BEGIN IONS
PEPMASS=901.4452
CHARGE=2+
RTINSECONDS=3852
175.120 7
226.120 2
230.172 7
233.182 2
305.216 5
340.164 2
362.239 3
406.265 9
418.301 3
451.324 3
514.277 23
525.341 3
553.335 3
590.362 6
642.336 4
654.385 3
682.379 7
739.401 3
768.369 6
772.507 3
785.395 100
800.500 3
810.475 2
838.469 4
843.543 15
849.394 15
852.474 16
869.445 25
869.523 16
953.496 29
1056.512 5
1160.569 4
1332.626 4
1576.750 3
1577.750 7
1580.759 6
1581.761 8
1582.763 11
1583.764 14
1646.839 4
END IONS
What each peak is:
- y1+ +R, 175.120
- y7+, 849.394
- b1+ +[+304.2071]-T, 406.265
- b2+ +F, 553.335
- b3+ +E, 682.379
- b4+ +G, 739.401
- b5+ +V, 838.469
- b6+ +D, 953.496
- y7-CH4SO+, 785.395
- y10-CH4SO+, 1056.512
- y12-CH4SO+, 1332.626
- a2+, 525.341
- a3+, 654.385
- a5+, 810.475
- prec-CH4SO++, 869.445
- int PQN, 340.164
- whole tag, 305.216
What it could be:
1. [+304.2071]-TFEGVDPQNTSM[+15.9949]R, probability 99%
Calculated monoisotopic mass: 1800.8637 Da
Precursor mass error: +6.7 ppm
Intensity explained: 57%
Backbone bonds with an ion: 7 of 12
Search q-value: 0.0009
Source protein: Rab GDP dissociation inhibitor alpha (Gdi1, P50396)
Residues: 157-169
Stretches of unproven order: P7-M12

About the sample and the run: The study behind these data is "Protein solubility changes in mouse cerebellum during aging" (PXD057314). This one is from Mus musculus. The protein sample was treated with trypsin for digestion. Instrument: Orbitrap Exploris 480 (fragmentation by HCD).